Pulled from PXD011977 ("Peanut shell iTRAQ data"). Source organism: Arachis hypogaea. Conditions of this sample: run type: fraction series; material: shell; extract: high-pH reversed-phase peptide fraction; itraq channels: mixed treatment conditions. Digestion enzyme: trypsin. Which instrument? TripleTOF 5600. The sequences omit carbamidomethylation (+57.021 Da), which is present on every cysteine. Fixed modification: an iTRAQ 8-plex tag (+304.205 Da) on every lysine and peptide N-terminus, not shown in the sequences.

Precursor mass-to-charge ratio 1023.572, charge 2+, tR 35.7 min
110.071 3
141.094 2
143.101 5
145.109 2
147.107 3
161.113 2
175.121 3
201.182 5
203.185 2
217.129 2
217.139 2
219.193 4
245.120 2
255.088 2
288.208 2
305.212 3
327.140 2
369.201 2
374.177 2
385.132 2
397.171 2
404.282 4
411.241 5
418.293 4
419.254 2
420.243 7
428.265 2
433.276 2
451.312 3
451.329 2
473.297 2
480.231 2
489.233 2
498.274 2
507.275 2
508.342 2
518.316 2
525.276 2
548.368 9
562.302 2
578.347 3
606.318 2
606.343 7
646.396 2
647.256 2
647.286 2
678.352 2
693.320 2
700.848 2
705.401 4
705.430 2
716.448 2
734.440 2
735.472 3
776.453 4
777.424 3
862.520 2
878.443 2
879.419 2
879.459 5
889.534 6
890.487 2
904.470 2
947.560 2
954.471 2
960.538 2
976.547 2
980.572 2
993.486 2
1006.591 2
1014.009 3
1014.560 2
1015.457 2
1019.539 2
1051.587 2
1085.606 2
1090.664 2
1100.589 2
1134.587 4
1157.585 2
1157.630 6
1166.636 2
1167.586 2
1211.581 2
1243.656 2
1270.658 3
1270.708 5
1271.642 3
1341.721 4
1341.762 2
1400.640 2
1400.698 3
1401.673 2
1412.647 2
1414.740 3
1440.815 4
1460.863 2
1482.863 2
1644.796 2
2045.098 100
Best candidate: DSVVALGGPSWTVQLGR
Conf.: 99%
Chemical formula: C84[13C]7H148N25[15N]O27; Theoretical neutral mass: 2045.1212 Da; Explained intensity: 16%; Backbone bonds with an ion: 8 of 16; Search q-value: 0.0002
Assignments:
ion	m/z
y1	175.121
y10	1100.589
y11	1157.585
y12	1270.708
y13	1341.721
y14	1440.815
b1	420.243
b2	507.275
b3	606.343
b4	705.401
b5	776.453
b6	889.534
a3	578.347
precursor-18(2+)	1014.560
whole tag	305.212